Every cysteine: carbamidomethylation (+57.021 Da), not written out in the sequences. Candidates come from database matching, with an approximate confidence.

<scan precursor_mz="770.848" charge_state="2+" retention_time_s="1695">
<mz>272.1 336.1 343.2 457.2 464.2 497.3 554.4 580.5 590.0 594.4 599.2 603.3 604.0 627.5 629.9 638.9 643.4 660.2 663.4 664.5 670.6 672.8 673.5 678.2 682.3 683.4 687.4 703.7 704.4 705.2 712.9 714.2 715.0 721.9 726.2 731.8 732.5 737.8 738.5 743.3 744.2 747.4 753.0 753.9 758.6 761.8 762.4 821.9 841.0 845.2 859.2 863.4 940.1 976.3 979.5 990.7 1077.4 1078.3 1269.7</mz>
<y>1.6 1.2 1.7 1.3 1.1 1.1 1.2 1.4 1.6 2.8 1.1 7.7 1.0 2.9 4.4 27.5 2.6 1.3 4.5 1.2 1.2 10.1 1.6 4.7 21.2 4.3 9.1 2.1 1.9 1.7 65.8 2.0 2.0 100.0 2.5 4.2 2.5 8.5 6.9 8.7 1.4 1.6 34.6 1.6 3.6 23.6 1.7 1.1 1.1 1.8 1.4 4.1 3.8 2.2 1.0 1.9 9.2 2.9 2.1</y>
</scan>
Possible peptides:
- S[Phospho]PAKTIT[Phospho]PQNAPR, 0.99
Calculated mass: 1539.6848 Da; Backbone bonds with an ion: 8 of 12; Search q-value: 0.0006; Source protein: Bcl-2-associated transcription factor 1 (Bclaf1, Q8K019); Species: Mus musculus; Precursor neutral mass: 1539.681 Da; Stretches of unproven order: P8-A11, P12-R13
Annotated peaks: y6 = 682.3; y7 = 863.4; y8 = 976.3; y9 = 1077.4; y10++ = 603.3; y11++ = 638.9; y12++ = 687.4; b6 = 678.2; b11 = 1269.7; y9-H3PO4 = 979.5; y10-H2O++ = 594.4; y11-H2O++ = 629.9; prec-H3PO4++ = 721.9; prec-H2O++ = 761.8; y6 13C = 683.4; y9 13C = 1078.3

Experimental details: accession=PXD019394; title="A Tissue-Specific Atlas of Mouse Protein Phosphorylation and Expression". The sample is from Mus musculus. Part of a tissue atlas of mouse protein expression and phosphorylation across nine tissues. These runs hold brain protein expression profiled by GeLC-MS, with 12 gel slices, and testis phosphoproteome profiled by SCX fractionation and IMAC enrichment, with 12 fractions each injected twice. Sample conditions: run type: fraction series; material: testis; extract: phosphopeptides, SCX-IMAC enrichment; fraction: 5. Digestion: trypsin. MS/MS on LTQ Orbitrap, fragmentation by CID. Fragment tolerance: 0.5 m/z.